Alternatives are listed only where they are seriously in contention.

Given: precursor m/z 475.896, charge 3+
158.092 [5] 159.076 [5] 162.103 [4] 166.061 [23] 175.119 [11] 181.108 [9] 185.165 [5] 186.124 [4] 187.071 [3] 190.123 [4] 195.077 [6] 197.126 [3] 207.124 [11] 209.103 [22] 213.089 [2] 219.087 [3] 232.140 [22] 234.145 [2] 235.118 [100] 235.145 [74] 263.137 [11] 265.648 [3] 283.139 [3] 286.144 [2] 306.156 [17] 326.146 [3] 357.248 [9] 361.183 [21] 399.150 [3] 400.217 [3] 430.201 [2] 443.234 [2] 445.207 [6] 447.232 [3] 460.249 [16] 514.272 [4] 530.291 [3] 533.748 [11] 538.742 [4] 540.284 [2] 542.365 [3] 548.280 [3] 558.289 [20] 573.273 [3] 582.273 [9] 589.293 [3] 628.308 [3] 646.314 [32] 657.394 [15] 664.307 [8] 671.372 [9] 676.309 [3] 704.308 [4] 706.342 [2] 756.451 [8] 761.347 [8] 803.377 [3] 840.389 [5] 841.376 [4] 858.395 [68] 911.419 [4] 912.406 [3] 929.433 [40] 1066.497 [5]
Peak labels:
y1-NH3: 158.092
int(GE-CO): 159.076
y1: 175.119
int(HA-CO): 181.108
int(GE): 187.071
int(VP): 197.126
int(PH-CO): 207.124
int(HA): 209.103
int(PD): 213.089
y2: 232.140
int(PH): 235.118
a2: 235.145
b2: 263.137
y5-H2O^2+: 286.144
int(PHA): 306.156
y3: 361.183
int(PDGE): 399.150
y4: 460.249
y10^2+: 533.748
y11-H2O^2+: 573.273
y11^2+: 582.273
y5: 589.293
y6-H2O: 628.308
y6: 646.314
y7: 761.347
y8-H2O: 840.389
y8: 858.395
y9-H2O: 911.419
y9-NH3: 912.406
y9: 929.433
y10: 1066.497
Leading candidate: YVPHAPDGEVEGR
Confidence: 99%
Could also be: none close
Molecular formula: C62H92N18O21
Explained intensity: 75%
Backbone bonds with an ion: 11 of 12
Source protein: LysM domain-containing protein (Rmet_3566, Q1LHD8)
Protein positions: 253-265
Species: Cupriavidus metallidurans
Residues whose order the peaks leave open: Y1-V2

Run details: This sample is of Cupriavidus metallidurans CH34 origin. Digestion protease: trypsin. Acquisition: HCD on Orbitrap Exploris 480.